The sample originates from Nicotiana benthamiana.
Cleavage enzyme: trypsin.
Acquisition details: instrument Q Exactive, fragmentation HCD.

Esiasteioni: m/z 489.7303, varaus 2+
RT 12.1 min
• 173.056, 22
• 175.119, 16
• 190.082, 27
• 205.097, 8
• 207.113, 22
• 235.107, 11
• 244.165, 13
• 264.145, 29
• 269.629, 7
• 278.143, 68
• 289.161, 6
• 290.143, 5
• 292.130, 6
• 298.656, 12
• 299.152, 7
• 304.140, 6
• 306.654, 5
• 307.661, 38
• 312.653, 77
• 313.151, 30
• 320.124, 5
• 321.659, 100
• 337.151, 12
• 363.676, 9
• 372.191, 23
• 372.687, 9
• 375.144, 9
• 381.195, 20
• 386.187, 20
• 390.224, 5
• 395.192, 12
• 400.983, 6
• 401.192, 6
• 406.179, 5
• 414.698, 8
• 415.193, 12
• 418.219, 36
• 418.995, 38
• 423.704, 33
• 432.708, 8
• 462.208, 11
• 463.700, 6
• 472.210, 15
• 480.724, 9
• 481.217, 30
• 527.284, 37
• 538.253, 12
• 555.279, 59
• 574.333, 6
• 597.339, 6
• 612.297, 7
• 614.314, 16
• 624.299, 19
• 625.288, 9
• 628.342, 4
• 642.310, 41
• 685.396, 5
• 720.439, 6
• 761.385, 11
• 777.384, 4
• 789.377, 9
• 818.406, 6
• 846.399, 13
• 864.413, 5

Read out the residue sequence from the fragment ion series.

The 2+ precursor at m/z 489.7303 corresponds to a neutral mass of 977.446 Da.

b ladder, read from the N-terminal end, beginning with a proton (1.007):
b 418.219: +417.212 = a gap, not read here
b 555.279: +137.060 = H
b 642.310: +87.031 = S
b 789.377: +147.067 = F
b 846.399: +57.022 = G
Going from the last b ion to the whole peptide (MH+ minus water): 114.04 = N

Partial sequence: {417.212}HSFGN.

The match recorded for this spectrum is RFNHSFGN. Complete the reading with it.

The gap of 417.212 is RFN, calculated 417.212.
Total: 977.447 Da calculated, 977.446 Da from the precursor.

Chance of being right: 95%
Peaks accounted for:
190.082: y2 +GN
337.151: y3 +F
418.219: b3 +RFN
555.279: b4 +H
278.143: b4++
642.310: b5 +S
321.659: b5++
789.377: b6 +F
395.192: b6++
846.399: b7 +G
423.704: b7++
173.056: y2-NH3
320.124: y3-NH3
401.192: b3-NH3
538.253: b4-NH3
269.629: b4-NH3++
624.299: b5-H2O
625.288: b5-NH3
312.653: b5-H2O++
386.187: b6-H2O++
414.698: b7-H2O++
415.193: b7-NH3++
390.224: a3
527.284: a4
614.314: a5
761.385: a6
818.406: a7
480.724: precursor-H2O++
481.217: precursor-NH3++
205.097: int. FG
207.113: int. SF-CO
235.107: int. SF
292.130: int. SFG